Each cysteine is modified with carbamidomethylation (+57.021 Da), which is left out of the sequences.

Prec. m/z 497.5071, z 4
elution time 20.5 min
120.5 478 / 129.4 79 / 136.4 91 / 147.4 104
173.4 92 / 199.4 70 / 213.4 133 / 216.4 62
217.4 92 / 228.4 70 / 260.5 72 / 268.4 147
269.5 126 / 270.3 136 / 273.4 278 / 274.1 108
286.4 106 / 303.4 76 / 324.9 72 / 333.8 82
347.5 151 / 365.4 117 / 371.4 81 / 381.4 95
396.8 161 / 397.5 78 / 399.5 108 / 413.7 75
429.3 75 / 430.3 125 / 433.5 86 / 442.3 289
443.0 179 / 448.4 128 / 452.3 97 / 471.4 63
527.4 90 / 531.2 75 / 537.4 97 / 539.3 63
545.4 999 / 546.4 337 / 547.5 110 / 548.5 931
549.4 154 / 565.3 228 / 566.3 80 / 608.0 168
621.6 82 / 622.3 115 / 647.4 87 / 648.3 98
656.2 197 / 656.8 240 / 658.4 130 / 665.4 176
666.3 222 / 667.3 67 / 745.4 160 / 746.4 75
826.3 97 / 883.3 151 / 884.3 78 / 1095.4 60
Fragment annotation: y5(2+) = 273.4; b6(2+) = 333.8; b7(2+) = 413.7; b8(2+) = 442.3; y4 = 448.4; b4 = 452.3; b10-H2O(2+) = 539.3; y5 = 545.4; y5 13C = 546.4; b10(2+) = 548.5; b5 = 565.3; b5 13C = 566.3; b11(2+) = 621.6; b6-H2O = 648.3; b12-H2O(2+) = 656.2; y6 = 658.4; b12(2+) = 665.4; b6 = 666.3; b6 13C = 667.3; y7 = 745.4; y7 13C = 746.4; b7 = 826.3; b8 = 883.3; b8 13C = 884.3; b10 = 1095.4
Peptide call: RAHSITCGPDFSLPTSIK
ID confidence: confident, 99%
Mods: only the fixed ones; Chemical formula: C86H139N25O27S; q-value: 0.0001; Source protein: Protein asunder (Asun, Q9VEX5); Residues: 299-316; Species: Drosophila melanogaster; Precursor neutral mass: 1985.999 Da

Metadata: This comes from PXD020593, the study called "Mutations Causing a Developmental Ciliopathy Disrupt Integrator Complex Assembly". The study's record names Drosophila melanogaster and Homo sapiens. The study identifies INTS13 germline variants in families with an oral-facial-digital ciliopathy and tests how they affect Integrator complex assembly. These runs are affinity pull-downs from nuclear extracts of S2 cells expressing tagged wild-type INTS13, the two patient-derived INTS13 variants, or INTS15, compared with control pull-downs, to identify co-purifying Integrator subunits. Recorded for this sample: strain: S2. Digested with trypsin. Instrument for these spectra: Orbitrap Fusion. Fragment m/z values are accurate only to about 0.5.